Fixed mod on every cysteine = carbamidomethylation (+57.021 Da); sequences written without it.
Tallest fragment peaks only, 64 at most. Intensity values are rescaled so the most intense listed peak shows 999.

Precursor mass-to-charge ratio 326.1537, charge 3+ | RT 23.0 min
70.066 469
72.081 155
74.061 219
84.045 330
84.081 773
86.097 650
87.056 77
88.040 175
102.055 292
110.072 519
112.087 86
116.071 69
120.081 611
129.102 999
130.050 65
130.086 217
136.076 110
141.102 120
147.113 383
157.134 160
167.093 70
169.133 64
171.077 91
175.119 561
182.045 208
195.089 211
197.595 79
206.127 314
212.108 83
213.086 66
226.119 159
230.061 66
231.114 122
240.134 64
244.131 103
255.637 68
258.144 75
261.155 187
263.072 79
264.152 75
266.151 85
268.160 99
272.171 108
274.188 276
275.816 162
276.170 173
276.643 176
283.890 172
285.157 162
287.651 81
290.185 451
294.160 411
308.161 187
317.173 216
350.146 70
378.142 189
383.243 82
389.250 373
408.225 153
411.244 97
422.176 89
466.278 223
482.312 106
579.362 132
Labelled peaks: 147.113 is y1 +K, 74.061 is y1++, 261.155 is y2 +N, 408.225 is y3 +F, 129.102 is y1-H2O, 130.086 is y1-NH3, 244.131 is y2-NH3, 422.176 is b5-H2O, 84.045 is Imm-E-H2O, 84.081 is Imm-K-NH3, 87.056 is Imm-N, 102.055 is Imm-E, 110.072 is Imm-H, 120.081 is Imm-F
Call: SGHGTEFNK
Confidence in the match: strong, 90%
Modified residues: none
Molecular formula: C41H61N13O15
Calculated mass: 975.4410 Da
Precursor error: -1.8 ppm
Share of listed intensity explained: 37%
Protein match: Zinc finger protein 638 (ZNF638, Q14966)
Species: Homo sapiens
Residues whose order the peaks leave open: S1-E6

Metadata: Origin (species): Homo sapiens. The proteins underwent trypsin digestion. Measured on Q Exactive HF (HCD).